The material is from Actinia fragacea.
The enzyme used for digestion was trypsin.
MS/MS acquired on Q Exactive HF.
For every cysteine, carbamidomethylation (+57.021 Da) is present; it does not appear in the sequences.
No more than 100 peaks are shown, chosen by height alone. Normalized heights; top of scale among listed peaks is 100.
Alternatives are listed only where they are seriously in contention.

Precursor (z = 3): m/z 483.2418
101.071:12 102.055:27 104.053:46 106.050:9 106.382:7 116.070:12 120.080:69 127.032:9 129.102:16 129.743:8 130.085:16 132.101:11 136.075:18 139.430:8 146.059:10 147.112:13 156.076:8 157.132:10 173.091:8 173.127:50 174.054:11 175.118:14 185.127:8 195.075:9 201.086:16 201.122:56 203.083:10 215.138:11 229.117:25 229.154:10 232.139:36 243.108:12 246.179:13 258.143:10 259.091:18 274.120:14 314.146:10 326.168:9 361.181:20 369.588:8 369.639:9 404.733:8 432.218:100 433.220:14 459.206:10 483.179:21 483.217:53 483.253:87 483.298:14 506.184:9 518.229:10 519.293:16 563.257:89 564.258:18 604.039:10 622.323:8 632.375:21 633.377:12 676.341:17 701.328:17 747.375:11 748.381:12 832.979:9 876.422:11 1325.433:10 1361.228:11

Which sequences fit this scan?
TVEEIEALMAEGR
Confidence: 99%

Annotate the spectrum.
y4 432.218
y5 563.257
b2 201.122
a2 173.127
imm M 104.053
y2 232.139
imm E 102.055
internal-VE 229.117
y3 361.181
y5 M+1 564.258
internal-EE 259.091
y6 676.341
b6 701.328
internal-EA 201.086
y1 175.118
y4 M+1 433.220
y8 876.422
y7 747.375
internal-AL-28 157.132
internal-MA 203.083
b4 459.206
internal-AL 185.127
internal-EA-28 173.091

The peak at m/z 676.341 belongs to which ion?
m/z 676.341 corresponds to y6, i.e. the last 6 residues (LMAEGR), charge 1+.

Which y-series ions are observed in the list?
y1, y2, y3, y4, y5, y6, y7 and y8.

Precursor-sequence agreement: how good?
With a calculated m/z of 483.2414, the error comes to +0.8 ppm.

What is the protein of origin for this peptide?
Xaa-Pro dipeptidase (LOC116293104, A0A6P8HKP6, Actinia tenebrosa), residues 470 to 482.